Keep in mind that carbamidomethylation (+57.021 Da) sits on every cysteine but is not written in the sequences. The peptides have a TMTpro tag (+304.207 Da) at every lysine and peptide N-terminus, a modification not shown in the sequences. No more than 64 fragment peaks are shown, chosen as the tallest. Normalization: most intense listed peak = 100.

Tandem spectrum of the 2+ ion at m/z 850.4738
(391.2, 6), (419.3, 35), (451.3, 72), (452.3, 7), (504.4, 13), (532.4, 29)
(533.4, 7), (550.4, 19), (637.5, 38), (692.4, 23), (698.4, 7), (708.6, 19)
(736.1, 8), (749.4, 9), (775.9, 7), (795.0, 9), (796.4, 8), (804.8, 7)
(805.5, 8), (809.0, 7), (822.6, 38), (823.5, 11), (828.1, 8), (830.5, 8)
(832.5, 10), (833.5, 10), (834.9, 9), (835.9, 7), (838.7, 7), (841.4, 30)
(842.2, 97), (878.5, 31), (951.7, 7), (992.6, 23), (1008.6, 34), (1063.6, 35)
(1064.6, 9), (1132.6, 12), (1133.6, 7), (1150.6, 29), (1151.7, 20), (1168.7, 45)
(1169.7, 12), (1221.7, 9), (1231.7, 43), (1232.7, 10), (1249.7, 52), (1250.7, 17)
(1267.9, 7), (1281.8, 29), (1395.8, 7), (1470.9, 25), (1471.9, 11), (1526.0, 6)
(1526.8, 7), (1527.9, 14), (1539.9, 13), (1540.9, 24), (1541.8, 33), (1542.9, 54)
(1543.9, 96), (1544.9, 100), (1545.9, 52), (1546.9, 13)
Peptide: NICGENASVK
Chance of being right: 0.99
Mass error: +6.5 ppm | Explained intensity: 51% | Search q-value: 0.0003 | Organism: Homo sapiens | Precursor neutral mass: 1698.933 Da | Order taken from the database: none
Peak identities: {"a1": 391.2, "b1": 419.3, "y1": 451.3, "y1 isotope": 452.3, "a2": 504.4, "b2": 532.4, "y2": 550.4, "y3": 637.5, "b3": 692.4, "y4": 708.6, "b4": 749.4, "y5-NH3": 805.5, "y5": 822.6, "y5 isotope": 823.5, "precursor-H2O²⁺": 841.4, "b5": 878.5, "y6": 951.7, "b6": 992.6, "y7": 1008.6, "b7": 1063.6, "b7 isotope": 1064.6, "b8-H2O": 1132.6, "b8": 1150.6, "y8": 1168.7, "y8 isotope": 1169.7, "a9": 1221.7, "b9-H2O": 1231.7, "b9": 1249.7, "b9 isotope": 1250.7, "y9": 1281.8}

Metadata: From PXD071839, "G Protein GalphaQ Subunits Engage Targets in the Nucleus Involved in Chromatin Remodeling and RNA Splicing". Source species: Homo sapiens. Recorded for this sample: strain: HEK293A; material: cells; extract: streptavidin pulldown of biotinylated proteins; multiplexed conditions: Galphaq(Q209L)-TurboID, Galphaq(wild type)-TurboID, TurboID-CaaX control. Peptides were produced with trypsin as the protease. Spectra were acquired by CID fragmentation; the instrument was Orbitrap Fusion. Fragment tolerance: 0.5 m/z.